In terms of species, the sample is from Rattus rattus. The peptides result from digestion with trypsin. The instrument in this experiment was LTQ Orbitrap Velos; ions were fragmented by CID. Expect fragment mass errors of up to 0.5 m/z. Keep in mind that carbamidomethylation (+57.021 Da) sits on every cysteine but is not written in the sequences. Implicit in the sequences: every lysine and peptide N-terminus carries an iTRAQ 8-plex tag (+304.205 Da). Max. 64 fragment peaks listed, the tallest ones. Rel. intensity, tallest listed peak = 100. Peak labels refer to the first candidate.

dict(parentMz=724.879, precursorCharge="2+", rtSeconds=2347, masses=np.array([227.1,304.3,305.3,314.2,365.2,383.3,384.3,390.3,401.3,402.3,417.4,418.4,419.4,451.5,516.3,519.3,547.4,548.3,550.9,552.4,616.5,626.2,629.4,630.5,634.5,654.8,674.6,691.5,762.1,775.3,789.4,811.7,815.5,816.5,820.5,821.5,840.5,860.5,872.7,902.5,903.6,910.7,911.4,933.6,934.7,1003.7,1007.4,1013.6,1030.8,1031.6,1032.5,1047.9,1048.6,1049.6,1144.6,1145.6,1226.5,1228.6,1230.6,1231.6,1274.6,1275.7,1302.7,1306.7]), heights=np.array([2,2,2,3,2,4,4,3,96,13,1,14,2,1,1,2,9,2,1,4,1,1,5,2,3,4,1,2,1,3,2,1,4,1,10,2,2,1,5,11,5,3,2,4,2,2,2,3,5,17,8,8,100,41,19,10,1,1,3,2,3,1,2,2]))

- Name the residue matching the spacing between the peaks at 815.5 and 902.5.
  It works out to 87.0, which fits serine (S) (residue mass 87.0).

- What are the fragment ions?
  1048.6 [b7]; 401.3 [y3]; 1049.6 [b7 13C]; 1031.6 [y9]; 418.4 [b1]; 402.3 [y3 13C]; 902.5 [y8]; 820.5 [b5]; 547.4 [b2]; 1032.5 [y9 13C]; 903.6 [y8 13C]; 629.4 [y5]; 933.6 [b6]; 815.5 [y7]; 384.3 [y3-NH3]; 383.3 [y3-H2O]; 1013.6 [y9-H2O]; 1274.6 [b9]; 390.3 [a1]; 634.5 [b3]; 821.5 [b5 13C]; 934.7 [b6 13C]; 419.4 [b1 13C]; 630.5 [y5 13C]; 548.3 [b2 13C]; 816.5 [y7 13C]; 1275.7 [b9 13C]

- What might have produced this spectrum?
  IESGELDPER
Confidence in the match: 0.99

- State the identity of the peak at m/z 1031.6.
  m/z 1031.6 is identified as y9, representing the last 9 residues (ESGELDPER), charge 1+.

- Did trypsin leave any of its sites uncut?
  Missed sites: 0.